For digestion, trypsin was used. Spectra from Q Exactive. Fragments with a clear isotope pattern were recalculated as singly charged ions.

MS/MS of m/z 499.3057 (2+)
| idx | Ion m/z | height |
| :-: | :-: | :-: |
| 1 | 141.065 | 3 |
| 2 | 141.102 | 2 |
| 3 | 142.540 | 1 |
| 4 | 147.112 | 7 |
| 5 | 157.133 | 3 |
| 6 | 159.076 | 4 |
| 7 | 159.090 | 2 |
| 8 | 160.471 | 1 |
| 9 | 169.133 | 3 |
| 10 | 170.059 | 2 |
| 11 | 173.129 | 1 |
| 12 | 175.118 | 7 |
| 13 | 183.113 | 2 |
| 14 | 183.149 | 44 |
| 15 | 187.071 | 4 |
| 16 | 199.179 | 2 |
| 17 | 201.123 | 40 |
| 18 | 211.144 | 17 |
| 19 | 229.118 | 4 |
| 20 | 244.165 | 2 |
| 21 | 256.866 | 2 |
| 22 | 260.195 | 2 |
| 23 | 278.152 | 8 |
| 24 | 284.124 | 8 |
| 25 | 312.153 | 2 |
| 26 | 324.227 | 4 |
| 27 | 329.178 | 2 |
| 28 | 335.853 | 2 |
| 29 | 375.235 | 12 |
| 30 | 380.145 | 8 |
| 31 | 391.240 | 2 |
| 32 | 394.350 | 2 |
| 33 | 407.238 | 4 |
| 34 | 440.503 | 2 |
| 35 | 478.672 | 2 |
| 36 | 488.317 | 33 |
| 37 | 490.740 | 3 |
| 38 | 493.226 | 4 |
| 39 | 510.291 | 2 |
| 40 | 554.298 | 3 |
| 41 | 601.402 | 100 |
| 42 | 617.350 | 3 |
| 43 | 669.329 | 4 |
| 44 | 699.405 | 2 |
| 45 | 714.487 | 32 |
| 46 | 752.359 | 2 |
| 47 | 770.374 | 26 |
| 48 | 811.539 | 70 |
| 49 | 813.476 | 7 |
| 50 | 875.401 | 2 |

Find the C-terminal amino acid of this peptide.
R, that is, arginine.

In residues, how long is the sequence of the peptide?
Number of residues: 9.

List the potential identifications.
ADPILISLR
Conf.: 99%
Not ruled out: -

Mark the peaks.
159.076 is a2, 173.129 is int(IS-CO), 175.118 is y1, 183.113 is int(IS-H2O), 183.149 is int(PI-CO), 187.071 is b2, 201.123 is int(IS), 211.144 is int(PI), 284.124 is b3, 324.227 is int(PIL), 375.235 is y3, 488.317 is y4, 510.291 is b5, 601.402 is y5, 714.487 is y6, 811.539 is y7

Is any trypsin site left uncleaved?
The peptide contains none.

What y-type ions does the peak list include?
y1, y3, y4, y5, y6 and y7.

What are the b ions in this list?
b2, b3 and b5.